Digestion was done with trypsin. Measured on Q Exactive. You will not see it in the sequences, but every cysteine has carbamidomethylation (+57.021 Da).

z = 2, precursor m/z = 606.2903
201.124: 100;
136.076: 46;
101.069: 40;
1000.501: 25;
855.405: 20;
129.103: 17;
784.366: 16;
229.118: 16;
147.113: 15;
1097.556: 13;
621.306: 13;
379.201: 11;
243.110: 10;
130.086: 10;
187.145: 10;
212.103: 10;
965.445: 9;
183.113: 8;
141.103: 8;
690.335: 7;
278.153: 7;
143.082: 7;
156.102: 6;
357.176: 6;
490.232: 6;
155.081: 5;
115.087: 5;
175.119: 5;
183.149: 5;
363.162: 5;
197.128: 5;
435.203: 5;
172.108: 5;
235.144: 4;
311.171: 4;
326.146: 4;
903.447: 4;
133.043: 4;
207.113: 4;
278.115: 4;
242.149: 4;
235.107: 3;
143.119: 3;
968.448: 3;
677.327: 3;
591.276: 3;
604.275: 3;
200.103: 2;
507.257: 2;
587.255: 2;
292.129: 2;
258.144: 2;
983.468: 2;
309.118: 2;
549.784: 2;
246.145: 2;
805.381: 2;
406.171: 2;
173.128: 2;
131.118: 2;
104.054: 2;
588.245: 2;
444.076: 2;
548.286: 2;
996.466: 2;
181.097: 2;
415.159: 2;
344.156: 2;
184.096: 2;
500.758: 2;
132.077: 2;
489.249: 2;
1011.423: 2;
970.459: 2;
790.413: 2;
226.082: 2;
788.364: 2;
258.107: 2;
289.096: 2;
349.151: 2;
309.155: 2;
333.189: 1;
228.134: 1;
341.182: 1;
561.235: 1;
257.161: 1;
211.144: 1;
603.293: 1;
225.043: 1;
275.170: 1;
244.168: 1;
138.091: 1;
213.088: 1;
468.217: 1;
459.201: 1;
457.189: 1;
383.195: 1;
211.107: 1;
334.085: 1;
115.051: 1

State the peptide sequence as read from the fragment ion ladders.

Precursor: m/z 606.2903; charge: 2+; neutral mass: 1210.566 Da.

In the y series, reading runs from the C-terminus and begins at water plus a proton (19.018):
y1 147.113: +128.095 = K
y2 278.153: +131.040 = M
y3 379.201: +101.048 = T
y4 507.257: +128.056 = Q
y5 621.306: +114.049 = N
y6 784.366: +163.060 = Y
y7 855.405: +71.039 = A
y8 983.468: +128.063 = Q
Mass difference, last y ion to MH+: 228.11 = a gap that fits D + L/I, or E + V, or M + P, or N + N (order open)

The b-ion series, read from the N-terminus, with a start of 1.007 (one proton):
b2 229.118: +228.111 = a gap that fits D + L/I, or E + V, or M + P (order open)
b3 357.176: +128.058 = Q
b5 591.276: +234.100 = a gap that fits A + Y, or F + S, or H + P (order open)

Putting the steps together: (228.111 Da)QAYNQTMK. This is not a full sequence.

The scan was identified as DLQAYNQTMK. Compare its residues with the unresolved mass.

228.111 = DL (calculated 228.111)
The peptide's calculated mass is 1210.565 Da.

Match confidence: very high
Assigned peaks: y1 = 147.113, y2 = 278.153, y3 = 379.201, y4 = 507.257, y5 = 621.306, y6 = 784.366, y7 = 855.405, y8 = 983.468, b2 = 229.118, b3 = 357.176, b5 = 591.276, y1-H2O = 129.103, y1-NH3 = 130.086, y4-H2O = 489.249, y4-NH3 = 490.232, y5-H2O = 603.293, y5-NH3 = 604.275, y8-H2O = 965.445, b2-H2O = 211.107, a2 = 201.124, internal QA-CO = 172.108, internal QA = 200.103, internal AY-CO = 207.113, internal AY = 235.107, internal NQ = 243.110, internal YN = 278.115, internal NQT-H2O = 326.146, internal NQT = 344.156, internal AYN = 349.151, internal YNQ = 406.171, immonium M = 104.054, immonium Y = 136.076
Further peaks fit a co-eluting peptide: AAVYQELCQK/2 at m/z 605.30, with b2 = 143.082, b3 = 242.149, y2 = 275.170, y3 = 435.203, y4 = 548.286, y5 = 677.327, y6 = 805.381, y7 = 968.448